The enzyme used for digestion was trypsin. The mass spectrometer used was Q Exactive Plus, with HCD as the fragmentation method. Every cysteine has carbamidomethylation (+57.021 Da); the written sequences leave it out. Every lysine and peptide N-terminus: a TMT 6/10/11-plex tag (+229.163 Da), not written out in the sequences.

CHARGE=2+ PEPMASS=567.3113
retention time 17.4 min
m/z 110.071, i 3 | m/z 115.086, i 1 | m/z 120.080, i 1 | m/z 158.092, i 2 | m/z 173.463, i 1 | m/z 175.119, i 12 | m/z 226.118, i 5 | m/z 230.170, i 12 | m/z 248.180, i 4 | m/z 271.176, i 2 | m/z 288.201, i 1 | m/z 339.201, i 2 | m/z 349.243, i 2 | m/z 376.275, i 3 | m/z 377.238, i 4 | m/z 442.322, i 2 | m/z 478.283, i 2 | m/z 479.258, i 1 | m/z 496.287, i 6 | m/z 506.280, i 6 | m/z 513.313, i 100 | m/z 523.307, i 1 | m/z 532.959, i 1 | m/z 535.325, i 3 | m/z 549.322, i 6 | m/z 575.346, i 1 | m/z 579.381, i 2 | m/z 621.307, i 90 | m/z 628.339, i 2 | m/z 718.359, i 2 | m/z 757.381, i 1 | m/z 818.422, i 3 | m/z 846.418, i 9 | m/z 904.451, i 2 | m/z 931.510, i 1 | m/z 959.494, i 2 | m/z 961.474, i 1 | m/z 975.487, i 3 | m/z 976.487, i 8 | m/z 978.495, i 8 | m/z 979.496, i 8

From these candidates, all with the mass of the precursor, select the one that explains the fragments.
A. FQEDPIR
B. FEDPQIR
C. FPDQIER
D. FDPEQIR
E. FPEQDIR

Choice B, FEDPQIR. Totals of matched b and y ions: 6 for A, 11 for B, 4 for C, 7 for D and 6 for E.

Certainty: 0.99
Peak labels:
y1 175.119
y2 288.201
y4 513.313
y5 628.339
y6 757.381
b1 377.238
b2 506.280
b3 621.307
b4 718.359
b5 846.418
b6 959.494
y1-NH3 158.092
y2-NH3 271.176
y4-NH3 496.287
a1 349.243
a2 478.283
a5 818.422
a6 931.510
internal-PQ 226.118
internal-PQI 339.201
Imm-F 120.080
cleaved tag 230.170